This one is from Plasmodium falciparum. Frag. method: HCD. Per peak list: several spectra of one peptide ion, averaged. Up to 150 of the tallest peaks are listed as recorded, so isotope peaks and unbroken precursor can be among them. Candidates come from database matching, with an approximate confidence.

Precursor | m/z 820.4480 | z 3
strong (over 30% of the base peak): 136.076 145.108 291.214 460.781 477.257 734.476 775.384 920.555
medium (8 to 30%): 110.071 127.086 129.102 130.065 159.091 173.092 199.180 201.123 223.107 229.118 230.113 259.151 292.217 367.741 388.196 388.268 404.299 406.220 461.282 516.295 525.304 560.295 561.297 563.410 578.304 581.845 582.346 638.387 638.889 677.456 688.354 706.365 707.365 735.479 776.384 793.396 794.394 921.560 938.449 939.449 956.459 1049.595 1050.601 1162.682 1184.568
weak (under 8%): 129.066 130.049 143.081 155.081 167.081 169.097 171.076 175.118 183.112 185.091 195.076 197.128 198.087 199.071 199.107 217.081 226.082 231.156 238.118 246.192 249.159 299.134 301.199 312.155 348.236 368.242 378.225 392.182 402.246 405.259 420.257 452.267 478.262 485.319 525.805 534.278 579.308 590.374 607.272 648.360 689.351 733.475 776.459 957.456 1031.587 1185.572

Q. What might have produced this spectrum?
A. (itraq4)-NFATQSYIDIIEWGNK(itraq4)K(itraq4) (confidence 99%)

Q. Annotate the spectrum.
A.
136.08 immonium Y
145.11 intact tag
155.08 internal AT-H2O
159.09 immonium W
173.09 internal AT
201.12 internal ID-CO
229.12 internal ID
230.11 internal TQ
231.16 a1
259.15 b1
291.21 y1
292.22 y1 isotope
367.74 y4++
368.24 y4++ isotope
378.23 a2
392.18 internal YID
406.22 b2
452.27 y5-NH3++
460.78 y5++
461.28 y5++ isotope
477.26 b3
478.26 b3 isotope
516.30 y6-H2O++
525.30 y6++
525.81 y6++ isotope
560.30 b4-H2O
561.30 b4-H2O isotope
563.41 y2
578.30 b4
579.31 b4 isotope
581.85 y7++
582.35 y7++ isotope
638.39 y8++
638.89 y8++ isotope
677.46 y3
688.35 b5-H2O
689.35 b5-H2O isotope
706.37 b5
707.37 b5 isotope
734.48 y4
735.48 y4 isotope
775.38 b6-H2O
776.38 b6-H2O isotope
793.40 b6
794.39 b6 isotope
920.56 y5
921.56 y5 isotope
938.45 b7-H2O
939.45 b7-H2O isotope
956.46 b7
957.46 b7 isotope
1031.59 y6-H2O
1049.60 y6
1050.60 y6 isotope
1162.68 y7
1184.57 b9
1185.57 b9 isotope

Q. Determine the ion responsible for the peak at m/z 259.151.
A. The peak at m/z 259.151 comes from b1, that is, the first residue (N), charge 1+.

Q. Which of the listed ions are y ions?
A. y1, y2, y3, y4, y5, y6, y7 and y8.